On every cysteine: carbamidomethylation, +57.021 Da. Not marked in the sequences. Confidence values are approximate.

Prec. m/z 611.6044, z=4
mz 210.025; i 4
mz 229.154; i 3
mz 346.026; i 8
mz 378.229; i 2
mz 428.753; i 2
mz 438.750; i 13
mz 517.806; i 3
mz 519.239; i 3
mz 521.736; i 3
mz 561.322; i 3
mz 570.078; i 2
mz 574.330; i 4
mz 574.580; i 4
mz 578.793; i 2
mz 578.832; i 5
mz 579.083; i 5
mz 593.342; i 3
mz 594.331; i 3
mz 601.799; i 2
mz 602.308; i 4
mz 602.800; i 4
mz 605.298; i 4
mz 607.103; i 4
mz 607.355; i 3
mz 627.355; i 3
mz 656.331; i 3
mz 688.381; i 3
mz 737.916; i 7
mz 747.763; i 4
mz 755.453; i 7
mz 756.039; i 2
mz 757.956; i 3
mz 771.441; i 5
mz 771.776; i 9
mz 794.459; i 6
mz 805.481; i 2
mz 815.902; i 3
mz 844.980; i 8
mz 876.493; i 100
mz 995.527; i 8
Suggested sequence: TVRNVGKTLVTRTQGTKIASEAL, 90%
Modified residues: none | Error: -1.4 ppm | Share of listed intensity explained: 24% | Source protein: Small ribosomal subunit protein eS1 (CHLREDRAFT_168484, A8HS48) | Protein positions: 39-61 | Residues whose order the peaks leave open: T1-G6, T11-E21
Identified fragments: 378.229 b7++ | 428.753 b8++ | 607.103 precursor-H2O++++ | 607.355 precursor-NH3++++ | 627.355 b6+ | 688.381 y13++ | 737.916 y14++ | 747.763 b21+++ | 755.453 b7+ | 771.441 b22+++ | 771.776 b22+++ iso1 | 794.459 y15++ | 844.980 y16++

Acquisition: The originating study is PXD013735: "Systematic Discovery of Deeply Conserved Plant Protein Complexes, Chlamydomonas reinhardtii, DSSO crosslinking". Taxonomy: Chlamydomonas reinhardtii. Sample details: run type: fraction series; strain: UTEX 90; material: whole-cell native extract; treatment: DSSO crosslinking (0.5 mM, 1 hour); extract: size exclusion chromatography fraction of native extract; fraction: SEC fraction 15. The proteins were cleaved with chymotrypsin. Instrument: Orbitrap Fusion Lumos (fragmentation by CID).